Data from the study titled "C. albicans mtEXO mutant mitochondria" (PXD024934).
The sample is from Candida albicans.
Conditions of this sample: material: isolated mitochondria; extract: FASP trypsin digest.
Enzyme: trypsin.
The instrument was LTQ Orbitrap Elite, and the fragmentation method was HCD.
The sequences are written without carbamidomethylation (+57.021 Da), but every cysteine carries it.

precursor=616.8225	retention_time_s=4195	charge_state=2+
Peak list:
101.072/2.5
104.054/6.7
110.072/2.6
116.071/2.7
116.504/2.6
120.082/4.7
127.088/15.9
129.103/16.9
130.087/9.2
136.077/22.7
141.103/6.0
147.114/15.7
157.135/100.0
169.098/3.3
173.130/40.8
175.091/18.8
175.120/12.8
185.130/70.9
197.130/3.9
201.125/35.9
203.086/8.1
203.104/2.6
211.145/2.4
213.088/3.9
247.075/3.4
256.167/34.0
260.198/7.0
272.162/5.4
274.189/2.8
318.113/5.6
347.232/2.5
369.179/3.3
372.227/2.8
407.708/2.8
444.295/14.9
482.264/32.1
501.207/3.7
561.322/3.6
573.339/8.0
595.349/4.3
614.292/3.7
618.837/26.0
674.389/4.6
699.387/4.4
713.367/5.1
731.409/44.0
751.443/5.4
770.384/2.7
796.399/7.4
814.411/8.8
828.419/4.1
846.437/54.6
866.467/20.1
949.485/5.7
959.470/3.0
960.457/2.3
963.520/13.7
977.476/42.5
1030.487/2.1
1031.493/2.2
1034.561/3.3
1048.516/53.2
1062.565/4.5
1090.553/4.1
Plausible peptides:
  AIAMDGTEGLVR	0.99
Mods: none; Elemental formula: C51H89N15O18S; Explained intensity: 57%; Cleavages seen: 9 of 11; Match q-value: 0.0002; Protein's organism: Candida albicans; Observed mass: 1231.630 Da
Peak annotations: 104.054 imm(M) | 157.135 a2 | 175.091 int. AM-CO | 175.120 y1 | 185.130 b2 | 203.086 int. AM | 247.075 int. MD | 256.167 b3 | 274.189 y2 | 318.113 int. AMD | 444.295 y4 | 573.339 y5 | 674.389 y6 | 731.409 y7 | 828.419 y8-H2O | 846.437 y8 | 959.470 y9-H2O | 960.457 y9-NH3 | 977.476 y9 | 1031.493 y10-NH3 | 1048.516 y10